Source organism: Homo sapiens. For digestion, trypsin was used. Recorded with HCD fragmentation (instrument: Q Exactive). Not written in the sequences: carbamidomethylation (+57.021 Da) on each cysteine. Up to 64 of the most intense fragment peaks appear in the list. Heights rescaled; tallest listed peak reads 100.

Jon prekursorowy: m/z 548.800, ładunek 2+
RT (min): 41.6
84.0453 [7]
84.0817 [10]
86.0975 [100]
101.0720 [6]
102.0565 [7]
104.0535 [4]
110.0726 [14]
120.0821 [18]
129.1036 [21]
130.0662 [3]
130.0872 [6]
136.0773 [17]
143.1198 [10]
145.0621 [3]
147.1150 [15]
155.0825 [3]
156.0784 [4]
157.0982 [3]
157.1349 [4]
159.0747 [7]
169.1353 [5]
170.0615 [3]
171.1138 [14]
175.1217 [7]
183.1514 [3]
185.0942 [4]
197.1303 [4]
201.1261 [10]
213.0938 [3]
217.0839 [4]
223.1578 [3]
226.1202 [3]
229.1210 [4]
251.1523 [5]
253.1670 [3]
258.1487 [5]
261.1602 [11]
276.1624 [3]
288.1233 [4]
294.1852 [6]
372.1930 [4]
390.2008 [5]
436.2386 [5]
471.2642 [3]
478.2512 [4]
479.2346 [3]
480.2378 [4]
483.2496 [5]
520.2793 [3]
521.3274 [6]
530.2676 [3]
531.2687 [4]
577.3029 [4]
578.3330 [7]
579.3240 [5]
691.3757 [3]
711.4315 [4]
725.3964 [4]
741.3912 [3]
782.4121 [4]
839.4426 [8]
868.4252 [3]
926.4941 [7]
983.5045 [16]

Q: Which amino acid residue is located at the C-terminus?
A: Lysine [K].

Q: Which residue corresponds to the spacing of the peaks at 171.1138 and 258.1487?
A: gap=87.0349; residue=serine (S); residue mass=87.0320

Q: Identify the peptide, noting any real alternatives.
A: IGSGGFGQVFK
Reliability: 99%
Also possible: none close

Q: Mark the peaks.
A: 147.1150 is y(1) | 294.1852 is y(2) | 578.3330 is y(5) | 725.3964 is y(6) | 782.4121 is y(7) | 839.4426 is y(8) | 926.4941 is y(9) | 983.5045 is y(10) | 171.1138 is b(2) | 258.1487 is b(3) | 372.1930 is b(5) | 129.1036 is y(1)-18 | 130.0872 is y(1)-17 | 483.2496 is y(10)-18^2 | 143.1198 is a(2) | 145.0621 is int(GS) | 84.0453 is imm. Q-17 | 84.0817 is imm. K-17 | 86.0975 is imm. L/I | 101.0720 is imm. Q | 120.0821 is imm. F

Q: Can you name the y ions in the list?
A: y1, y2, y5, y6, y7, y8, y9 and y10.